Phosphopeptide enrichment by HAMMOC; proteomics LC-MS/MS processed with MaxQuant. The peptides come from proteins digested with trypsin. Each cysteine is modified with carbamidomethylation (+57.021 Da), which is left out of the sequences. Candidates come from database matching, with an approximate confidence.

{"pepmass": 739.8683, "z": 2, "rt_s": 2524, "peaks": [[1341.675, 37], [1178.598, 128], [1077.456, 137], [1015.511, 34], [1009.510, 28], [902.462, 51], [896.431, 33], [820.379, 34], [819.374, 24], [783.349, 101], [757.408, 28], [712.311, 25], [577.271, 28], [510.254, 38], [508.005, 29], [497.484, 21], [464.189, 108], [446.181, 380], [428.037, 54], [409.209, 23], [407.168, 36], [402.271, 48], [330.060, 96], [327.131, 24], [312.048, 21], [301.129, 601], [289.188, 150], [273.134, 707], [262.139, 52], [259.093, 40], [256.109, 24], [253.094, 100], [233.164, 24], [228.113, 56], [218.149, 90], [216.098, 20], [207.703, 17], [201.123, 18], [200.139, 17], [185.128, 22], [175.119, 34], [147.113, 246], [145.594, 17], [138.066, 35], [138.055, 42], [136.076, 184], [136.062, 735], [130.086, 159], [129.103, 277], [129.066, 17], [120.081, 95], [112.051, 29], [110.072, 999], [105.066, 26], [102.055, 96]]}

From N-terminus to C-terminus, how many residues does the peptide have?
The peptide has 13 residues.

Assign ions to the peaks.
{"y1 +K": 147.11, "y2 +A": 218.15, "y3 +A": 289.19, "y4 +I": 402.27, "y9": 902.46, "y11 +YL": 1178.60, "y12 +Y": 1341.68, "b2 +HY": 301.13, "b3 +Y": 464.19, "b4 +L": 577.27, "b7 +GNA": 819.37, "b9 +EE": 1077.46, "y1-H2O": 129.10, "y1-NH3": 130.09, "y2-H2O": 200.14, "y2-NH3": 201.12, "b3-H2O": 446.18, "a2": 273.13, "internal IA": 185.13, "internal EE": 259.09, "internal YY": 327.13, "imm. E": 102.06, "imm. H": 110.07, "imm. Y": 136.08}

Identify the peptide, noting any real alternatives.
HYYLGNAEEIAAK [secure]
Another precursor seems to contribute: AM[+15.9949]HDIIASDTFDK (2+, m/z 740.34): y2 262.14, y3 409.21, y4 510.25, y6 712.31, y7 783.35, y8 896.43